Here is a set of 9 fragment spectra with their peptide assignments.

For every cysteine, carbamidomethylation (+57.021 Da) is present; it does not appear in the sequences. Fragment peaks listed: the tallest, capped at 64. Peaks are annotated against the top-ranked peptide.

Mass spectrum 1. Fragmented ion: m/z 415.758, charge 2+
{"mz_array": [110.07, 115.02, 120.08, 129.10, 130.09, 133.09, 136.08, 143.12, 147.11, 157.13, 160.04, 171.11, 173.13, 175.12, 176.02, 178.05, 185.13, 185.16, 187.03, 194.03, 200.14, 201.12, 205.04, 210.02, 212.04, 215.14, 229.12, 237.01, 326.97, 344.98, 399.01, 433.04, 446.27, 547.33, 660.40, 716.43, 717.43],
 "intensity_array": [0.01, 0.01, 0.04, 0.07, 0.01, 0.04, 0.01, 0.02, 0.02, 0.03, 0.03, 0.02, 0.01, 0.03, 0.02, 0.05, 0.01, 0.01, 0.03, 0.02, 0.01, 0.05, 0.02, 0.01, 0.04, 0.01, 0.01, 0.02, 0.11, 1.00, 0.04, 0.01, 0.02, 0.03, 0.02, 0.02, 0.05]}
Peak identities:
m/z 175.12: y1+
m/z 446.27: y4+
m/z 547.33: y5+
m/z 660.40: y6+
m/z 717.43: y7+
m/z 171.11: b2+
m/z 143.12: a2+
Best hit: LGLTGTLR 0.90
Bond coverage: 5 of 7 | Order not shown by the fragments: G5-L7

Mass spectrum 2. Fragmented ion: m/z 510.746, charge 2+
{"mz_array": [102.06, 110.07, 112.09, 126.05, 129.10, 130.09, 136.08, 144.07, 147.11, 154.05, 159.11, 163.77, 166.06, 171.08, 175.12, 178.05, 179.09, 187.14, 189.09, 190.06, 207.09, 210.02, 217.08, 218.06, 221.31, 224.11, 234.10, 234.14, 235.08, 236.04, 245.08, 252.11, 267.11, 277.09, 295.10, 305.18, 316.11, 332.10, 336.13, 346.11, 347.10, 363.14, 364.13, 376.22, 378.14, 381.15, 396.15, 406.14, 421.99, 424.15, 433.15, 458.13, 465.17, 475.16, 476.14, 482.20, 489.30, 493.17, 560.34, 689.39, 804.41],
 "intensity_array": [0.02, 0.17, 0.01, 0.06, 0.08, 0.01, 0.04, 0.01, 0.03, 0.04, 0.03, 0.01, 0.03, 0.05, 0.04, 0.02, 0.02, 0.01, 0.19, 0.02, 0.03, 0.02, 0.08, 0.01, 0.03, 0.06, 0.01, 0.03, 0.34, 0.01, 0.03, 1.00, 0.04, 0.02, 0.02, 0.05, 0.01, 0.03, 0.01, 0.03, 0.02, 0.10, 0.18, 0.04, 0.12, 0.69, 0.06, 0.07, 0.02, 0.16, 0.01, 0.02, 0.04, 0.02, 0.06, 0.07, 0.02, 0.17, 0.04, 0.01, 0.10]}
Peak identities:
m/z 147.11: y1+
m/z 234.14: y2+
m/z 305.18: y3+
m/z 376.22: y4+
m/z 489.30: y5+
m/z 560.34: y6+
m/z 689.39: y7+
m/z 804.41: y8+
m/z 217.08: b2+
m/z 332.10: b3+
m/z 129.10: y1-H2O+
m/z 130.09: y1-NH3+
m/z 189.09: a2+
m/z 102.06: imm(E)
Best hit: SEDEALAASK 0.90
Bond coverage: 8 of 9 | Order not shown by the fragments: S1-E2

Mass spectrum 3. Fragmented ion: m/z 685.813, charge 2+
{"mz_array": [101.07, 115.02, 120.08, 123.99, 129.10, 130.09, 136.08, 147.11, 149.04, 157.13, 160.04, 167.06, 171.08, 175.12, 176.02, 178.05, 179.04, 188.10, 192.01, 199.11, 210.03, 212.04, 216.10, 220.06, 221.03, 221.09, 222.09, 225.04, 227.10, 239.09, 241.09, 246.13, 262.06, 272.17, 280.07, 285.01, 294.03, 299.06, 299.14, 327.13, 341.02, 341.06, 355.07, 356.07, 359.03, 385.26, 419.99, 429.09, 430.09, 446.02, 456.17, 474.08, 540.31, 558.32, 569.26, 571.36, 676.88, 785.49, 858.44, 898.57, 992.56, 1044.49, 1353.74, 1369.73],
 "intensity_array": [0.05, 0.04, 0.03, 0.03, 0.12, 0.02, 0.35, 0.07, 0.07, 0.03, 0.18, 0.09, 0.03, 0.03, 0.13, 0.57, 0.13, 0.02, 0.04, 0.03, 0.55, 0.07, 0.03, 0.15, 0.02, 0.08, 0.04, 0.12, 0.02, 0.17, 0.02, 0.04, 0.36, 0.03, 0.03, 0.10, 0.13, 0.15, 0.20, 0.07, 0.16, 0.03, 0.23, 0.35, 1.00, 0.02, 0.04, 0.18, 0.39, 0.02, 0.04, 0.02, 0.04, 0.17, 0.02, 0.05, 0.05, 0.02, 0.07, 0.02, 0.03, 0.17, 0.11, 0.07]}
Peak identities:
m/z 175.12: y1+
m/z 272.17: y2+
m/z 385.26: y3+
m/z 571.36: y5+
m/z 858.44: y8+
m/z 1044.49: y10+
m/z 327.13: b2+
m/z 299.14: a2+
m/z 136.08: imm(Y)
Best hit: YYGEGDDSVLPR 0.90
Bond coverage: 6 of 11 | Order not shown by the fragments: G3-E4, G5-D7, S8-V9

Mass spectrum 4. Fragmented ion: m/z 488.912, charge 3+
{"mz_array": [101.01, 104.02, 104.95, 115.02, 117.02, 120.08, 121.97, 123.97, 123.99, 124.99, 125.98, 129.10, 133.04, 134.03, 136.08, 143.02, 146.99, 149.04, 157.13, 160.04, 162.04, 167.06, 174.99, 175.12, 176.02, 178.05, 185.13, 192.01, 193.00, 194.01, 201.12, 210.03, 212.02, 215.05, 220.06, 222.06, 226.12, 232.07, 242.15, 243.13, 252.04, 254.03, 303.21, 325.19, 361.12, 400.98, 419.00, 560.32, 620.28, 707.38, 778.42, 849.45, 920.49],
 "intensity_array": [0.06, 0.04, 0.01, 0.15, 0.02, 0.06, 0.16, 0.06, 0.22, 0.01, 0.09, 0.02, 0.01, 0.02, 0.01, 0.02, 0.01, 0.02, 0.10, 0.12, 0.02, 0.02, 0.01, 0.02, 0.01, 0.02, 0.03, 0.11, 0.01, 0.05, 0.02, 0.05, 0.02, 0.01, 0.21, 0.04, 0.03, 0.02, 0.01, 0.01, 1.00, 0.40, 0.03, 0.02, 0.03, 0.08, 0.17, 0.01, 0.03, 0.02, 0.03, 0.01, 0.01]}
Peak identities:
m/z 175.12: y1+
m/z 303.21: y2+
m/z 560.32: y5+
m/z 707.38: y6+
m/z 778.42: y7+
m/z 849.45: y8+
m/z 920.49: y9+
m/z 185.13: b2+
m/z 157.13: a2+
m/z 120.08: imm(F)
m/z 133.04: imm(C(cam))
Best hit: ALACEAAAFAADKR 0.90
Bond coverage: 8 of 13 | Order not shown by the fragments: A1-L2, A3-E5, A10-D12

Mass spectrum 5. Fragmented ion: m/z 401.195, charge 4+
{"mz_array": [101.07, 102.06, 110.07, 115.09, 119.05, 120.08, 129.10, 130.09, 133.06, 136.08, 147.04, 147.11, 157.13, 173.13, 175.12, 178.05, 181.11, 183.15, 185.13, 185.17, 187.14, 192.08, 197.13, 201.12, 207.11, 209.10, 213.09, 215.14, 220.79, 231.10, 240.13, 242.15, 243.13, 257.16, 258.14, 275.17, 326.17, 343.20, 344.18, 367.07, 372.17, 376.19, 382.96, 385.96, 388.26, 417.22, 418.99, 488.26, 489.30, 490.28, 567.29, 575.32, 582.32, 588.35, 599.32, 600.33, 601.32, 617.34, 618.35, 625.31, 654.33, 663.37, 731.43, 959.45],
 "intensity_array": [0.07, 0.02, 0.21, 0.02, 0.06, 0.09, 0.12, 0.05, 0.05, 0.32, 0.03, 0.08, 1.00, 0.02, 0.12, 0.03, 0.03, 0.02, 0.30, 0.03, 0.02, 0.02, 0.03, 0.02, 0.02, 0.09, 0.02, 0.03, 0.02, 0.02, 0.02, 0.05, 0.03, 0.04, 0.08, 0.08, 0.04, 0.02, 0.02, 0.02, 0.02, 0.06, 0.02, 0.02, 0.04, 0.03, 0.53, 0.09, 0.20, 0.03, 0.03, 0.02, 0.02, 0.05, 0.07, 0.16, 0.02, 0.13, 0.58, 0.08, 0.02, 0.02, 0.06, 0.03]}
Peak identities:
m/z 175.12: y1+
m/z 417.22: y4+
m/z 488.26: y5+
m/z 625.31: y6+
m/z 959.45: y9+
m/z 372.17: b3+
m/z 243.13: b4++
m/z 207.11: a2+
m/z 110.07: imm(H)
m/z 136.08: imm(Y)
Best hit: YAHLGTGNYHAGNAR 0.99
Bond coverage: 7 of 14 | Order not shown by the fragments: Y1-H3, G5-T6, G7-Y9, G12-A14

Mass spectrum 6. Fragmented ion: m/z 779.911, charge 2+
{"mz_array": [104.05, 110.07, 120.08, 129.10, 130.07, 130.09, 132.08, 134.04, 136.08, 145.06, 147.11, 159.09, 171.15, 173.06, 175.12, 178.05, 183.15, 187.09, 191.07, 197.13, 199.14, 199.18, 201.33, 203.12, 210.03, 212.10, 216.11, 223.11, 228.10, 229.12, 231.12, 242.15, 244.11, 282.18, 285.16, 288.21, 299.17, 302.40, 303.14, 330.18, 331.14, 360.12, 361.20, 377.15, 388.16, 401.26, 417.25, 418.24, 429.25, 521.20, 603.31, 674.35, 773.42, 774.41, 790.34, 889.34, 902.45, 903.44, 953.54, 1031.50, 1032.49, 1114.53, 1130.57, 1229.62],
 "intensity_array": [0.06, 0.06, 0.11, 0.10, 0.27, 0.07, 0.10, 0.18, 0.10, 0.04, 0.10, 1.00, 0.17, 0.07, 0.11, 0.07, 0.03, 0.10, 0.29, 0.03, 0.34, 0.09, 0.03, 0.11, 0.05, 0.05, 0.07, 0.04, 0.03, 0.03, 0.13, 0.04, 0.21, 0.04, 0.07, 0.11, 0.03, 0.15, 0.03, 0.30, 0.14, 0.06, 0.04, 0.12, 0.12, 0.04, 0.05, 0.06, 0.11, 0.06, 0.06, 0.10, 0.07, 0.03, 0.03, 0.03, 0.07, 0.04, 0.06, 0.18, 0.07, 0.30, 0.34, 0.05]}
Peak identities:
m/z 175.12: y1+
m/z 288.21: y2+
m/z 417.25: y3+
m/z 603.31: y5+
m/z 674.35: y6+
m/z 773.42: y7+
m/z 902.45: y8+
m/z 1031.50: y9+
m/z 1130.57: y10+
m/z 1229.62: y11+
m/z 199.14: b2+
m/z 330.18: b3+
m/z 429.25: b4+
m/z 171.15: a2+
m/z 401.26: a4+
m/z 242.15: internal VAA
m/z 104.05: imm(M)
Best hit: VVMVVEEVAADELR 0.99
Bond coverage: 11 of 13 | Order not shown by the fragments: A10-D11

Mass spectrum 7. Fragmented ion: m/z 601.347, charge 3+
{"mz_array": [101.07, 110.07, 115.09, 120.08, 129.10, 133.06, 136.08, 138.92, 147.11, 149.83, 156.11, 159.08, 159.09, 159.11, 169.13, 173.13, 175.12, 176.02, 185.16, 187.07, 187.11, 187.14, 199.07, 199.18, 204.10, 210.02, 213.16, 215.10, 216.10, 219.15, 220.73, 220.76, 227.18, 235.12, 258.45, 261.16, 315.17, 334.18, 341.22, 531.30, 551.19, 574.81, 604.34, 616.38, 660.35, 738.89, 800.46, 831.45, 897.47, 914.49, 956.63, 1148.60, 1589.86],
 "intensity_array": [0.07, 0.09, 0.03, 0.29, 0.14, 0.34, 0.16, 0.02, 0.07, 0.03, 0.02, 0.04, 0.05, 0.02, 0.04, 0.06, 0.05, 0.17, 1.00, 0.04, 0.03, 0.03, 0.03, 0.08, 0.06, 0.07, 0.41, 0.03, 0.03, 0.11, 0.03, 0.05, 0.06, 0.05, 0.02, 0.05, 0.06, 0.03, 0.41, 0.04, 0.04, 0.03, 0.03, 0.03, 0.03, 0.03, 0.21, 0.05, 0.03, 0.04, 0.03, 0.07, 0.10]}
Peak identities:
m/z 175.12: y1+
m/z 616.38: y6+
m/z 800.46: y8+
m/z 914.49: y9+
m/z 1148.60: y11+
m/z 574.81: y11++
m/z 738.89: y14++
m/z 1589.86: y15+
m/z 213.16: b2+
m/z 897.47: y9-NH3+
m/z 185.16: a2+
m/z 199.18: internal II-CO
m/z 227.18: internal II
m/z 235.12: internal PH
m/z 341.22: internal IIN
m/z 110.07: imm(H)
Best hit: LVIINTPHNPSGALISR 0.90
Bond coverage: 7 of 16 | Order not shown by the fragments: L1-V2, I4-T6, P7-H8, P10-S11, G12-S16

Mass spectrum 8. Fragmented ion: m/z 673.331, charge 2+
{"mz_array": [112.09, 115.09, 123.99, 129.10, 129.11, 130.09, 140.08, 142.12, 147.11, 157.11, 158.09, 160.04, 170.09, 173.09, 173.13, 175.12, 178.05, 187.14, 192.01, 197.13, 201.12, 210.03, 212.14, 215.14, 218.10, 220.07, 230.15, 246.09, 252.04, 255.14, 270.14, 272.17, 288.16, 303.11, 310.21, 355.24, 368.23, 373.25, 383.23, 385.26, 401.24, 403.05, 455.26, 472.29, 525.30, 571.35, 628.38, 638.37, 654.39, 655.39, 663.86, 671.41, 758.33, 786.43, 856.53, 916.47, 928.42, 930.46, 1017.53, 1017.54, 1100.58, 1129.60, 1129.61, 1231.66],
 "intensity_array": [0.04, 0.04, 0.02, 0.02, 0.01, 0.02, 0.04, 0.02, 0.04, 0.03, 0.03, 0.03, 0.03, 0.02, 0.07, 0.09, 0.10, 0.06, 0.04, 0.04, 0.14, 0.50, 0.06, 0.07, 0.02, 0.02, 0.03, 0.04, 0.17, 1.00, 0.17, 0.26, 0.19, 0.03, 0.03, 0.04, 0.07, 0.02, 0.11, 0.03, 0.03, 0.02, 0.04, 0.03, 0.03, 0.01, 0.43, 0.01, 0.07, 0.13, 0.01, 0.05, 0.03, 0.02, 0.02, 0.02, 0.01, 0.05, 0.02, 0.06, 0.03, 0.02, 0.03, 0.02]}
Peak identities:
m/z 175.12: y1+
m/z 930.46: y8+
m/z 1100.58: y10+
m/z 246.09: b2+
m/z 303.11: b3+
m/z 157.11: y1-H2O+
m/z 158.09: y1-NH3+
m/z 218.10: a2+
m/z 112.09: imm(R-NH3)
m/z 129.11: imm(R)
Best hit: NMGIEQQAAEVR 0.90
Bond coverage: 4 of 11 | Order not shown by the fragments: N1-M2, E5-V11

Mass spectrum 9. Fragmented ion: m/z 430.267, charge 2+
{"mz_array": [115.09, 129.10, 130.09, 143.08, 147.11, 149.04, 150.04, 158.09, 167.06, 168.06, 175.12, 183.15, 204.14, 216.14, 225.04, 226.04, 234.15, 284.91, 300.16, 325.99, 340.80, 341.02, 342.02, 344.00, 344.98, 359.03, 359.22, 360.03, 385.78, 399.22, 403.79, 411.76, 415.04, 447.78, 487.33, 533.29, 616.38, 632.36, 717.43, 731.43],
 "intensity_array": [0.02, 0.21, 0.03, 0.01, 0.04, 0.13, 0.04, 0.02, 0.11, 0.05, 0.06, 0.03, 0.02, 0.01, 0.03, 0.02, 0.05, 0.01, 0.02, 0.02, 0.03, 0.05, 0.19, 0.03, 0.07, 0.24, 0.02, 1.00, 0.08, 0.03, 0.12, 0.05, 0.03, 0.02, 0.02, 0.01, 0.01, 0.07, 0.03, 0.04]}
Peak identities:
m/z 147.11: y1+
m/z 234.15: y2+
m/z 533.29: y5+
m/z 632.36: y6+
m/z 731.43: y7+
m/z 129.10: y1-H2O+
m/z 130.09: y1-NH3+
m/z 216.14: y2-H2O+
Best hit: KVVEAVSK 0.90
Bond coverage: 5 of 7 | Order not shown by the fragments: E4-V6

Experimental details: The digest was prepared with trypsin. Mass spectrometer used: Orbitrap Fusion. These are deconvoluted peaks, so an ion of higher charge, the precursor included, can appear at its 1+ m/z.